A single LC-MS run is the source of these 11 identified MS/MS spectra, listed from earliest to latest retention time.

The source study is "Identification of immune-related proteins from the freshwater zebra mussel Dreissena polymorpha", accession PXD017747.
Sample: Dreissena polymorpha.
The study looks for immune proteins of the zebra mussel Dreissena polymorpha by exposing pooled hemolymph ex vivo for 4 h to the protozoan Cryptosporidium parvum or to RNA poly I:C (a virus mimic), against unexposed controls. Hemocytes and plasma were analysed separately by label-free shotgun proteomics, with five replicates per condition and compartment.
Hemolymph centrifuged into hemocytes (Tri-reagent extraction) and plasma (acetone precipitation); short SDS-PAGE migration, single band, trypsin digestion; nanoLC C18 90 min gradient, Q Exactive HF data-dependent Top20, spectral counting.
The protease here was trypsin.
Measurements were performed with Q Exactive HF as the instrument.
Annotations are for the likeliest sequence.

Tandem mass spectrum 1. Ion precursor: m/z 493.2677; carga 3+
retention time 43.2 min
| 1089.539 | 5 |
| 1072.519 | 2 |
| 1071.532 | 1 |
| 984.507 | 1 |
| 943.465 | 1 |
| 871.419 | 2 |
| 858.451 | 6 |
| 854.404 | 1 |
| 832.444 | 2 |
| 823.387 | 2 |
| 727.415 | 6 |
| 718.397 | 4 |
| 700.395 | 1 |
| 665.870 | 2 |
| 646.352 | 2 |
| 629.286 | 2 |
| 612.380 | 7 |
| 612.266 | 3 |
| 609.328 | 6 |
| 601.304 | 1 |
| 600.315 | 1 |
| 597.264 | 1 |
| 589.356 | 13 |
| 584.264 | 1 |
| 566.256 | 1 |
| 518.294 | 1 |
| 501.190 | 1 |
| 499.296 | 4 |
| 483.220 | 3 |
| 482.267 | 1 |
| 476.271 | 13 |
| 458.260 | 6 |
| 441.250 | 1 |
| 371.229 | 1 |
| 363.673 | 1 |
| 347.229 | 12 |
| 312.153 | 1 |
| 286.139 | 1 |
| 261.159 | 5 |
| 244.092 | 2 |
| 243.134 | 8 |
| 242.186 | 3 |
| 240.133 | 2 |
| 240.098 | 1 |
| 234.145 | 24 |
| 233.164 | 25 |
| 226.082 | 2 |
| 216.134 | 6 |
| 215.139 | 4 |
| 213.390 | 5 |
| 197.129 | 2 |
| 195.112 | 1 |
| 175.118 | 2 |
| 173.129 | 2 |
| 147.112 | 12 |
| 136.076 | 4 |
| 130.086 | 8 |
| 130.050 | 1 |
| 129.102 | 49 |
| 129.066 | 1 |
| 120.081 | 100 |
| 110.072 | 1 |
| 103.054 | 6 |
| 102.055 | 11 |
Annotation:
ion	m/z
E immonium	102.055
F immonium	120.081
y1-H2O	129.102
y1-NH3	130.086
y1	147.112
int EL-CO	215.139
y2-H2O	216.134
int NE-H2O	226.082
a2	233.164
y2	234.145
int LK	242.186
int EL	243.134
int NE	244.092
b2	261.159
y3	347.229
int LKE	371.229
y4-H2O	458.260
y4	476.271
int EQNE	501.190
b4	518.294
y5	589.356
y10-H2O++	600.315
y10++	609.328
b5	646.352
y11++	665.870
y6-H2O	700.395
y6	718.397
y7	832.444
b7-H2O	871.419
y8-NH3	943.465
b8-H2O	984.507
y9-H2O	1071.532
y9-NH3	1072.519
y9	1089.539
Matches:
  FLKEQNELELSK (high)
Molecular formula: C66H108N16O22
Precursor error: -0.8 ppm
Backbone bonds with an ion: 11 of 11
Precursor neutral mass: 1476.781 Da

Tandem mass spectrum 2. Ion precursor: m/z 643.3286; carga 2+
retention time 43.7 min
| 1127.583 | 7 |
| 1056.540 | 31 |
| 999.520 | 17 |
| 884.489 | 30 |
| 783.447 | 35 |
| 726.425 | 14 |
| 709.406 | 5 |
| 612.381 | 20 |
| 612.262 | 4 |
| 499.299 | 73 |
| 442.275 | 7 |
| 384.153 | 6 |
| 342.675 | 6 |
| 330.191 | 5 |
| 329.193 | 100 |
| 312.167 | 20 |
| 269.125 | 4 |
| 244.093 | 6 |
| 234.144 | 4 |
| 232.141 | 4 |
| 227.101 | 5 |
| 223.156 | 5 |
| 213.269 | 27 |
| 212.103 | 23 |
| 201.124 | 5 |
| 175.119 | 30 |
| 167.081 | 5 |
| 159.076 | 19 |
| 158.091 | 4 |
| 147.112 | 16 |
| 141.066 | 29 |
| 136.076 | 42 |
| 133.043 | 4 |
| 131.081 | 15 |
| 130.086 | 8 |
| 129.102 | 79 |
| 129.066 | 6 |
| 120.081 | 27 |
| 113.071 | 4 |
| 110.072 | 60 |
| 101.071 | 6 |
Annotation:
ion	m/z
int AG-CO	101.071
int AG	129.066
a2	131.081
b2-H2O	141.066
y1-NH3	158.091
b2	159.076
y1	175.119
b3-H2O	212.103
y2	232.141
int AGD	244.093
b4-H2O	269.125
y3-NH3	312.167
y3	329.193
b5-H2O	384.153
y4	442.275
y5	499.299
y6	612.381
y7-NH3	709.406
y7	726.425
y8	783.447
y9	884.489
y10	999.520
y11	1056.540
y12	1127.583
Matches:
  GTAGDTGNIGLPGR (high)
Molecular formula: C52H88N18O20
Precursor error: +0.3 ppm
Backbone bonds with an ion: 12 of 13
Protein match: PLAT domain-containing protein (DPMN_160260, A0A9D4IPY6)
Precursor neutral mass: 1284.643 Da

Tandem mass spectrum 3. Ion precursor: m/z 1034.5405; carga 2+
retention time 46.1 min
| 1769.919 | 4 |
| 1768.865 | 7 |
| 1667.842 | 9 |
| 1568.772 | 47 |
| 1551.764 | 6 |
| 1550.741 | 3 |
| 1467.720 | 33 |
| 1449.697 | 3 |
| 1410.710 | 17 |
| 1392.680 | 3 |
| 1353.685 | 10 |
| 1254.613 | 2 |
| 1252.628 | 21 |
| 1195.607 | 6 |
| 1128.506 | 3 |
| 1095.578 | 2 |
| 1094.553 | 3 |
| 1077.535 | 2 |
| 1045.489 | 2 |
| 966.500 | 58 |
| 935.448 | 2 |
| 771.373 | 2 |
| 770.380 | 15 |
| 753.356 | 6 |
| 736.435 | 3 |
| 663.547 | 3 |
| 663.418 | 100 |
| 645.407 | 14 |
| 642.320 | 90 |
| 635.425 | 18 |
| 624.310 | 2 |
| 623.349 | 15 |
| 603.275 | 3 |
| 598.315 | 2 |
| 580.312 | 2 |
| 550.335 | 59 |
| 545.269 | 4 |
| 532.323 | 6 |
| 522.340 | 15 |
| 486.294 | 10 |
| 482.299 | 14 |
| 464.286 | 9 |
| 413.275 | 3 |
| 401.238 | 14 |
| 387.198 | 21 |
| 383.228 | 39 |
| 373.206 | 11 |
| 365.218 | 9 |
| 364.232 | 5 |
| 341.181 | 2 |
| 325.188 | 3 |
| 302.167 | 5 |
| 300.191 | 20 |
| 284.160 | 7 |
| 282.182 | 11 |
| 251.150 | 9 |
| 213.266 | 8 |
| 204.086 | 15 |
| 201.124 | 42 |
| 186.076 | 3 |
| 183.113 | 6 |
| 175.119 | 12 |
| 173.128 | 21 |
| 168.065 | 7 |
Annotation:
ion	m/z
a2	173.128
y1	175.119
b2-H2O	183.113
b2	201.124
b3-H2O	282.182
b3	300.191
int QPV	325.188
b4-H2O	383.228
y3	387.198
b4	401.238
b5-H2O	482.299
y5	545.269
int PVQPGT	580.312
y11++	598.315
y6-H2O	624.310
y6	642.320
y7-NH3	753.356
y7	770.380
y9	966.500
y10-NH3	1077.535
y10	1094.553
y11	1195.607
y12	1252.628
y13	1353.685
y14-H2O	1392.680
y14	1410.710
y15-H2O	1449.697
y15	1467.720
y16-H2O	1550.741
y16-NH3	1551.764
y16	1568.772
y17	1667.842
y18	1768.865
Matches:
  TVVTVTGGTGTQPVQPGTPDR (high)
Molecular formula: C87H146N26O32
Precursor error: +3.3 ppm
Backbone bonds with an ion: 16 of 20
Protein match: Chitin-binding type-2 domain-containing protein (DPMN_064731, A0A9D4CE42)
Precursor neutral mass: 2067.066 Da

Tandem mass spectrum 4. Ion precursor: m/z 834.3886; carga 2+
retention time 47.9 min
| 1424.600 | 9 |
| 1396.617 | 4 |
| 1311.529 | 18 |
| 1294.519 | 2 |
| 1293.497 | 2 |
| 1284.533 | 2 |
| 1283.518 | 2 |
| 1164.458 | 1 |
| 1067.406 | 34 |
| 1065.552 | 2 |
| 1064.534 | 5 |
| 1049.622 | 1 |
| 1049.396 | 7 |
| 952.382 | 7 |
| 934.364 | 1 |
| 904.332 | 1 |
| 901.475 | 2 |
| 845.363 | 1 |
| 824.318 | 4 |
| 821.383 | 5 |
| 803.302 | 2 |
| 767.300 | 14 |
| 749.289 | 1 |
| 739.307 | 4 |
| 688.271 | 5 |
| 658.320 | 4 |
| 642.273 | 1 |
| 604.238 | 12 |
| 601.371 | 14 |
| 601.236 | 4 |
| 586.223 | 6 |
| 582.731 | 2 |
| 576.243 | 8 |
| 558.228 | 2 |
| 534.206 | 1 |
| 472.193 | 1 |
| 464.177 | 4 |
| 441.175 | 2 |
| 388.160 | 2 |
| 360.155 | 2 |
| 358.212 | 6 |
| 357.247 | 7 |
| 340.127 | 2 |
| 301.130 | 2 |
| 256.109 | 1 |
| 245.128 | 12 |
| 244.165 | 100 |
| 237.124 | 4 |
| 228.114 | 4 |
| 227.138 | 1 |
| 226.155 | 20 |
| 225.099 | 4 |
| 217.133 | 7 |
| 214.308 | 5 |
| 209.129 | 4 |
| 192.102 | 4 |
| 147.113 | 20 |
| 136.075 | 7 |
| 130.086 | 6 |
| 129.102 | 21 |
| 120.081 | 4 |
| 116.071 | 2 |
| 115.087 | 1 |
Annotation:
ion	m/z
F immonium	120.081
y1-H2O	129.102
y1-NH3	130.086
Y immonium	136.075
y1	147.113
int PF-CO	217.133
int SH	225.099
y2-H2O	226.155
y2-NH3	227.138
a2	237.124
y2	244.165
int PF	245.128
int HY	301.130
int DSH	340.127
y3	357.247
int PFI	358.212
int DPF	360.155
int SHY	388.160
int TDSH	441.175
int YGQD	464.177
b9++	534.206
a5	576.243
b10++	582.731
b5-H2O	586.223
y5	601.371
b5	604.238
a6	739.307
b6-H2O	749.289
b6	767.300
b7	824.318
y8	901.475
b8-H2O	934.364
b8	952.382
b9-H2O	1049.396
y9	1064.534
b9	1067.406
b10	1164.458
b11-H2O	1293.497
b11	1311.529
a12	1396.617
b12	1424.600
Matches:
  YTDSHYGQDPFIPK (high)
Molecular formula: C77H106N18O24
Precursor error: -0.1 ppm
Backbone bonds with an ion: 9 of 13
Protein match: Vitellogenin domain-containing protein (DPMN_192633, A0A9D4BFA6)
Precursor neutral mass: 1666.763 Da

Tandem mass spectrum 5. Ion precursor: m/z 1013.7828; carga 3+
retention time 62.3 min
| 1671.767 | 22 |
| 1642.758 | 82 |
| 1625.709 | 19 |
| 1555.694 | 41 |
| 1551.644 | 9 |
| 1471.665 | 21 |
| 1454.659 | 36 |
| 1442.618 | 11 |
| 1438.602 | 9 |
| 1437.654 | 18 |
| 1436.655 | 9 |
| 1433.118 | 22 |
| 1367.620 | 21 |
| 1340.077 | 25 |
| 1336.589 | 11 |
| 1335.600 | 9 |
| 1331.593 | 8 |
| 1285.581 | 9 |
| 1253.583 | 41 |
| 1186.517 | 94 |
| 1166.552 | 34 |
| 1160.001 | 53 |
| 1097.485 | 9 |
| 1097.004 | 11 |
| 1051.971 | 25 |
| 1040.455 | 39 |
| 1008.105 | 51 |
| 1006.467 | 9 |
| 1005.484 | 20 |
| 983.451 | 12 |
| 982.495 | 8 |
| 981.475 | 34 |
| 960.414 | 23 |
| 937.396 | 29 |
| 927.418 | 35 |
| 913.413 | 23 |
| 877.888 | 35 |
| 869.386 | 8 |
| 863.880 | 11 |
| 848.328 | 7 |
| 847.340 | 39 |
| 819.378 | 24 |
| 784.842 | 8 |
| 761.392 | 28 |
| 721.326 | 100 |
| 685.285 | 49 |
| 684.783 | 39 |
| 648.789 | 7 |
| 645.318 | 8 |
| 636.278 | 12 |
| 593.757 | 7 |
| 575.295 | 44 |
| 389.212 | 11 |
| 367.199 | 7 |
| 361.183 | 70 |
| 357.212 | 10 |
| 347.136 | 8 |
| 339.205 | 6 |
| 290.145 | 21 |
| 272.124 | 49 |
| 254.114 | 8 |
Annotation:
ion	m/z
y2	290.145
y3	361.183
y10++	593.757
b11++	684.783
b11++ isotope	685.285
b6	721.326
b13++	784.842
y7	847.340
b14++	877.888
b15++	927.418
b8	937.396
y8	960.414
precursor-NH3+++	1008.105
b17++	1040.455
y17++	1051.971
b18++	1097.004
y19++	1160.001
y10	1186.517
y11	1285.581
b22++	1340.077
b24++	1433.118
y12-NH3	1454.659
y12	1471.665
b13-NH3	1551.644
y14	1671.767
Matches:
  RTQGYDSEC[Carbamidomethyl]RDSIWVPELPNC[Carbamidomethyl]DADR (fairly high)
Molecular formula: C125H191N39O46S2
Precursor error: +0.6 ppm
Backbone bonds with an ion: 11 of 24
Precursor neutral mass: 3038.327 Da
Probably co-isolated: EAAISTSNSGQGYSVWVDR [z=2] - b3 272.124, y3 389.212, y4 575.295, y6 761.392, y8 981.475, y10 1166.552, y11 1253.583

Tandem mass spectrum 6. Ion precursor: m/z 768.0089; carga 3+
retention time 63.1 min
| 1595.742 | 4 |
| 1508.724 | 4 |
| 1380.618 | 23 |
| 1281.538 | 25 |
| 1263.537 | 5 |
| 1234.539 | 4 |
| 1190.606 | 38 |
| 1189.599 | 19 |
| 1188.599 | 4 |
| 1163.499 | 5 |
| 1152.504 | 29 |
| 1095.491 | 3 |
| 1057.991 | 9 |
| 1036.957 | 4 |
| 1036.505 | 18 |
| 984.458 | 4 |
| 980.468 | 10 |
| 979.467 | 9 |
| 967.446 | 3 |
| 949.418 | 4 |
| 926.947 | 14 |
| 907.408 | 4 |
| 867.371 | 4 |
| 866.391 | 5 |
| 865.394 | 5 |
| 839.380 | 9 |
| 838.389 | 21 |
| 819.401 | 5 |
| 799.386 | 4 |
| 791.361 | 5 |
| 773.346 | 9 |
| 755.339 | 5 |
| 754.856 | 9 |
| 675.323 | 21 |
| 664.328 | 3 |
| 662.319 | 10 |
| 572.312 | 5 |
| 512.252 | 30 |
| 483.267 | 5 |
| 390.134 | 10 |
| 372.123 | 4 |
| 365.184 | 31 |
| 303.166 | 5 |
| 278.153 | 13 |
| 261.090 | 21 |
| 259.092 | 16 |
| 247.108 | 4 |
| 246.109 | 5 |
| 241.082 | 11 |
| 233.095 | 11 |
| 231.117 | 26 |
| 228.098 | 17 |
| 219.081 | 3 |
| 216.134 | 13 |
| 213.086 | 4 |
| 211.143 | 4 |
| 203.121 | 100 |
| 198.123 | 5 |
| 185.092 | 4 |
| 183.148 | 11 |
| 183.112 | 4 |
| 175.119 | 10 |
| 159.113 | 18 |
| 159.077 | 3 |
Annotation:
ion	m/z
a2	203.121
b2	231.117
int SSK	303.166
int MEE-H2O	372.123
int MEE	390.134
y12++	754.856
y6	838.389
y15++	907.408
y7-NH3	949.418
y8	1095.491
y9	1152.504
y10-H2O	1263.537
y10	1281.538
y11	1380.618
y12	1508.724
y13	1595.742
Matches:
  VMEEMSSKVEGEQFYFSM[Oxidation]K (high)
Molecular formula: C100H152N22O34S3
Precursor error: +2.0 ppm
Backbone bonds with an ion: 9 of 18
Protein match: Uncharacterized protein (DPMN_154730, A0A9D4FLN7)
Precursor neutral mass: 2301.005 Da

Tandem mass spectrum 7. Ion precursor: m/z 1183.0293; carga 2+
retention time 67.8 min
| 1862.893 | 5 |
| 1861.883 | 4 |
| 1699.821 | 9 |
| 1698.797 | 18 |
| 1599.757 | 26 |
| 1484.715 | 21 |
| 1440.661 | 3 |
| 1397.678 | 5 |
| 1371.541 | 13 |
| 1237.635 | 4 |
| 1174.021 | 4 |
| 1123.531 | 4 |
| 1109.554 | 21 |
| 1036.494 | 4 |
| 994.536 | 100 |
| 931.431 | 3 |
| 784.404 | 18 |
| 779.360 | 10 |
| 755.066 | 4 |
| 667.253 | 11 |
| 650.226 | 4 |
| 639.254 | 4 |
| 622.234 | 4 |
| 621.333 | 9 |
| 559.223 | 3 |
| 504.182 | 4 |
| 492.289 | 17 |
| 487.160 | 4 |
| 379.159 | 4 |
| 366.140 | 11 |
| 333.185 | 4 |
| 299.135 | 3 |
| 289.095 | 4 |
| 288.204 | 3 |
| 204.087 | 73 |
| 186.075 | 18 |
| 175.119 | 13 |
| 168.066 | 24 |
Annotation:
ion	m/z
y1	175.119
y2	288.204
b3	289.095
int TNY	379.159
b5-NH3	487.160
y4	492.289
b5	504.182
y5	621.333
a6	639.254
b6-NH3	650.226
b6	667.253
y6	784.404
y15++	931.431
y8	994.536
y9	1109.554
precursor-H2O++	1174.021
y10	1237.635
b12	1371.541
y11	1397.678
y12	1484.715
y13	1599.757
y14	1698.797
y15	1861.883
y15 isotope	1862.893
Matches:
  AGC[Carbamidomethyl]TNYVDSC[Carbamidomethyl]KDPIYEGFLR (high)
Molecular formula: C102H153N27O34S2
Precursor error: -3.1 ppm
Backbone bonds with an ion: 14 of 19
Precursor neutral mass: 2364.044 Da

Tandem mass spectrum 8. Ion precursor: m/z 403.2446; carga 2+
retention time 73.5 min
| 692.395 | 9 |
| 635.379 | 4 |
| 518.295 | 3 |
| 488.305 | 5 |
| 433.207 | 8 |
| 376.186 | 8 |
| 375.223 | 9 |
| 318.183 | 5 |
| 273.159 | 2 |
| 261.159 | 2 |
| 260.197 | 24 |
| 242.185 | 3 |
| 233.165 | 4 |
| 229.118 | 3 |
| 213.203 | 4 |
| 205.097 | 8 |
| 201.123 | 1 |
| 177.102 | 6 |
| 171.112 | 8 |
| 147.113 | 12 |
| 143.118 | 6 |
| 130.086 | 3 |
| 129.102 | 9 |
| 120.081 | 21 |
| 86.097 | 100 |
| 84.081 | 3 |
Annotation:
ion	m/z
K-NH3 immonium	84.081
L/I immonium	86.097
F immonium	120.081
y1-H2O	129.102
y1-NH3	130.086
a2	143.118
y1	147.113
b2	171.112
int GF-CO	177.102
int LD-CO	201.123
int GF	205.097
int LD	229.118
int FL-CO	233.165
y2-H2O	242.185
y2	260.197
int FL	261.159
b3	318.183
y3	375.223
int FLD	376.186
int GFLD	433.207
y4	488.305
y5	635.379
y6	692.395
Matches:
  LGFLDLK (high)
Molecular formula: C39H64N8O10
Precursor error: +0.1 ppm
Backbone bonds with an ion: 6 of 6
Precursor neutral mass: 804.475 Da

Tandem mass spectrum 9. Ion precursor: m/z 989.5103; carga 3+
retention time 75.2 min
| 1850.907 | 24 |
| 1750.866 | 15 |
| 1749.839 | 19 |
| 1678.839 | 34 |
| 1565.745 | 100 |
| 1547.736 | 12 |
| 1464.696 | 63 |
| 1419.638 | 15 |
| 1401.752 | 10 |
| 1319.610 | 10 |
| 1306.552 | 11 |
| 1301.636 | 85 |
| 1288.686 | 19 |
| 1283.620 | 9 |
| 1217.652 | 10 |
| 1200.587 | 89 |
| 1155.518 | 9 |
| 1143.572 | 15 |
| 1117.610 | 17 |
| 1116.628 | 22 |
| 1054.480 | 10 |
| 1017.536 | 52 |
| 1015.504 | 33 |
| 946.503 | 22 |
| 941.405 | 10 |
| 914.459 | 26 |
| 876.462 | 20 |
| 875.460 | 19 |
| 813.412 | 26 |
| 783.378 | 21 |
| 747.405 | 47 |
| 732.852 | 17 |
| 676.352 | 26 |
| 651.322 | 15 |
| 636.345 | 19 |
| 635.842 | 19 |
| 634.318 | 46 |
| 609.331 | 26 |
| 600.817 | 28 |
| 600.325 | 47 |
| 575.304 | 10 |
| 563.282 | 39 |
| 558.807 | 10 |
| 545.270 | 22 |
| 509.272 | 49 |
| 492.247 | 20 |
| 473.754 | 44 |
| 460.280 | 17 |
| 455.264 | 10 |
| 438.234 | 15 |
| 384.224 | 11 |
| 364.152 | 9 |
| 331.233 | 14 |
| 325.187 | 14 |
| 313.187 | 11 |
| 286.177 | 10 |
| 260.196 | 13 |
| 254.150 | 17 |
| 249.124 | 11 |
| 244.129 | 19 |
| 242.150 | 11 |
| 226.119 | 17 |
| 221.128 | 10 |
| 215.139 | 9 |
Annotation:
ion	m/z
int IT	215.139
a2	221.128
int IQ	242.150
int DK	244.129
b2	249.124
y2	260.196
int TAI	286.177
int AIQ	313.187
y3	331.233
b3	364.152
int AAIQ	384.224
b8++	438.234
y4	460.280
b9++	473.754
b4	492.247
b10++	509.272
b5-H2O	545.270
b11++	558.807
b5	563.282
y5	575.304
b12-H2O++	600.325
b12-NH3++	600.817
b12++	609.331
b6	634.318
b13-H2O++	635.842
b13-H2O++ isotope	636.345
y12++	651.322
y6	676.352
y13++	732.852
b7	747.405
y14++	783.378
y7	813.412
b8	875.460
b8 isotope	876.462
y8	914.459
b9	946.503
y9	1015.504
b10	1017.536
y10	1143.572
y11	1200.587
b12	1217.652
y12-H2O	1283.620
b13	1288.686
y12	1301.636
y13	1464.696
y14-H2O	1547.736
y14	1565.745
y15	1678.839
y17	1850.907
Matches:
  FTDKAAIQAAVTAITYTGQTTHTDEAIK (high)
Molecular formula: C130H208N34O45
Precursor error: +2.0 ppm
Backbone bonds with an ion: 25 of 27
Protein match: Uncharacterized protein (DPMN_176532, A0A9D4E9N2)
Precursor neutral mass: 2965.509 Da

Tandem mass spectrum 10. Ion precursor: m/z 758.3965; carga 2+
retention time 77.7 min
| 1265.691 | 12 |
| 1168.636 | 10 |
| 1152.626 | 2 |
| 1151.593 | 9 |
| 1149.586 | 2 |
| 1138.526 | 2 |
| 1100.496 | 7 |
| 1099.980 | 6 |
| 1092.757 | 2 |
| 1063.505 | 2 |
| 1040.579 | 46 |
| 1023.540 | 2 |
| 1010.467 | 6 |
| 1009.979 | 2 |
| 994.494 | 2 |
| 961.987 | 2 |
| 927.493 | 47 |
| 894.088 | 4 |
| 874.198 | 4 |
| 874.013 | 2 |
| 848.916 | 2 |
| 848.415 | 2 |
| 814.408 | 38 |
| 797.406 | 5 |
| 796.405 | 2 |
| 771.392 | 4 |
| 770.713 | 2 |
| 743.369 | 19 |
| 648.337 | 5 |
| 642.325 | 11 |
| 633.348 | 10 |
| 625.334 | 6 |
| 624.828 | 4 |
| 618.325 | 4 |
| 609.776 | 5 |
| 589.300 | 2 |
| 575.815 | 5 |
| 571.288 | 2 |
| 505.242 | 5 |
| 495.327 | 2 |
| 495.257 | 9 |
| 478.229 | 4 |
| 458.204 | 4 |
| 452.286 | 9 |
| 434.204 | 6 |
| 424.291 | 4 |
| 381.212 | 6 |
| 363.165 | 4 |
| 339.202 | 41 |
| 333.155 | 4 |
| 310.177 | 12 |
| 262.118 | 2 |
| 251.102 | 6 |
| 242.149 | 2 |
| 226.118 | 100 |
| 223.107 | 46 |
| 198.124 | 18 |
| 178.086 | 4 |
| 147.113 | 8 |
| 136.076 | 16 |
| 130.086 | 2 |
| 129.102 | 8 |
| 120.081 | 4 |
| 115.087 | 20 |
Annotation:
ion	m/z
F immonium	120.081
y1-H2O	129.102
y1-NH3	130.086
Y immonium	136.076
y1	147.113
int PQ-CO	198.124
a2	223.107
int PQ	226.118
int QL	242.149
b2	251.102
int FN	262.118
y2	310.177
int FNA	333.155
int PQL	339.202
int TFN	363.165
y3	381.212
int ATFN	434.204
int PQLL	452.286
b4-H2O	458.204
y4-NH3	478.229
y4	495.257
b5-H2O	571.288
y10-H2O++	575.815
b5	589.300
y11-NH3++	624.828
y11-NH3++ isotope	625.334
y11++	633.348
y5	642.325
y6	743.369
y7-H2O	796.405
y7	814.408
y8	927.493
y9-NH3	1023.540
y9	1040.579
y10	1168.636
y11	1265.691
Matches:
  SYPQLLATFNAYK (high)
Molecular formula: C72H106N16O20
Precursor error: +1.0 ppm
Backbone bonds with an ion: 11 of 12
Protein match: Annexin (DPMN_098065, A0A9D4R6A9)
Precursor neutral mass: 1514.778 Da

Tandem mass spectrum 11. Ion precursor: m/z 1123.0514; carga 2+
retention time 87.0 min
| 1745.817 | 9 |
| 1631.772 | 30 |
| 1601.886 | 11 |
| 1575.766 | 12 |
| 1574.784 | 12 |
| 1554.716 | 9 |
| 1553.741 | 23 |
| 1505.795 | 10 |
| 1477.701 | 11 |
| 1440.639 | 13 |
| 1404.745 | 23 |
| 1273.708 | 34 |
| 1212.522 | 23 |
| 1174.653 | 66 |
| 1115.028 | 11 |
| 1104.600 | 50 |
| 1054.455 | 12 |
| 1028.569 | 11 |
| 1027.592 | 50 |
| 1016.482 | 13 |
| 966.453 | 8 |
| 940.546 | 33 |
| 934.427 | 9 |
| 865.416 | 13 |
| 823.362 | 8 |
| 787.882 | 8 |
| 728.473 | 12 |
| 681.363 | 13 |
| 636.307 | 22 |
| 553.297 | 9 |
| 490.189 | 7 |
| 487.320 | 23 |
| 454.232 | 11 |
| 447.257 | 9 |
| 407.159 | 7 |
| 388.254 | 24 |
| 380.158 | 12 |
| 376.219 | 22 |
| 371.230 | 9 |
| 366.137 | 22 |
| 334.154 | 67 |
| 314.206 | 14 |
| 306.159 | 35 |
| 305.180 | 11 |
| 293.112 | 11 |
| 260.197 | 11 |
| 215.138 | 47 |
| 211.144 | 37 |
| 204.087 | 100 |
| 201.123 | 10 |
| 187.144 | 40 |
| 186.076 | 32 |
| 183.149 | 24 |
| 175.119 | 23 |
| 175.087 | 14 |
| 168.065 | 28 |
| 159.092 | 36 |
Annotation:
ion	m/z
W immonium	159.092
y2	260.197
a2	306.159
b2	334.154
y3-NH3	371.230
y3	388.254
y4	487.320
int PDQLV	553.297
y6	728.473
y8	940.546
y9	1027.592
b8-NH3	1054.455
y10	1174.653
y11	1273.708
y12	1404.745
y13	1505.795
Matches:
  FWYENTMVFSPDQLVQLK (high)
Molecular formula: C106H153N23O29S
Precursor error: -1.9 ppm
Backbone bonds with an ion: 11 of 17
Protein match: Peroxidasin (DPMN_039541, A0A9D4CW58)
Precursor neutral mass: 2244.088 Da